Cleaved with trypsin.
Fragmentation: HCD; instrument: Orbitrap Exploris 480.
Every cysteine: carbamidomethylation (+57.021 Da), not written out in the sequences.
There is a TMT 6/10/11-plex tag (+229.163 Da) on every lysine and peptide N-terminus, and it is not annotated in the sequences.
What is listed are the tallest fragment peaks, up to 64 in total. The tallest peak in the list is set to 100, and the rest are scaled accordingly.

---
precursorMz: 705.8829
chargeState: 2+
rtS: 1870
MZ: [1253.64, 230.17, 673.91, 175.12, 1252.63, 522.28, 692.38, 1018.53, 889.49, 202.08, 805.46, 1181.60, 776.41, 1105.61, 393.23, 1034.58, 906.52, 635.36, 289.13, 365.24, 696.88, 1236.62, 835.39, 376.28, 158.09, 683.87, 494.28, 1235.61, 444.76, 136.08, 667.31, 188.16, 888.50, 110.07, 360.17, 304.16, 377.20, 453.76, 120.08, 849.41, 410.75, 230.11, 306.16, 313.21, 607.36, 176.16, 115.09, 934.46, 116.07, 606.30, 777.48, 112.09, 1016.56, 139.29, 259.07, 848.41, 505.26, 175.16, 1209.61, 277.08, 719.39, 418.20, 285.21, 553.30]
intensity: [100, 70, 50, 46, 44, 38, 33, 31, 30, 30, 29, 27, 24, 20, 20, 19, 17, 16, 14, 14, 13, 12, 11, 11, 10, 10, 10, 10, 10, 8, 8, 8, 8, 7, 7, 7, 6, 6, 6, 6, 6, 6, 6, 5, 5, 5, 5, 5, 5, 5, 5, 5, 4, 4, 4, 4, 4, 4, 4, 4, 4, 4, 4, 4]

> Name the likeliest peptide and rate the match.
YEIGLTQAMR
Estimated probability: 99%
Alternative assignments: n/a

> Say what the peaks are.
230.17,cleaved tag
175.12,y1
522.28,b2
692.38,b4
1018.53,y9
889.49,y8
805.46,b5
776.41,y7
1105.61,b8
393.23,b1
906.52,b6
635.36,b3
289.13,y2-NH3
365.24,a1
696.88,precursor-H2O++
158.09,y1-NH3
494.28,a2
136.08,imm Y
888.50,b6-H2O
360.17,y3-NH3
377.20,y3
230.11,int(TQ)
306.16,y2
607.36,a3
606.30,y5
112.09,imm R-NH3
1016.56,b7-H2O
505.26,y4
719.39,y6

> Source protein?
Gliding motility lipoprotein GldH (CRDW_23670, A0A1N7PQ74, Chryseobacterium gambrini), residues 126 to 135 (not unique: other genes encoding it, 2).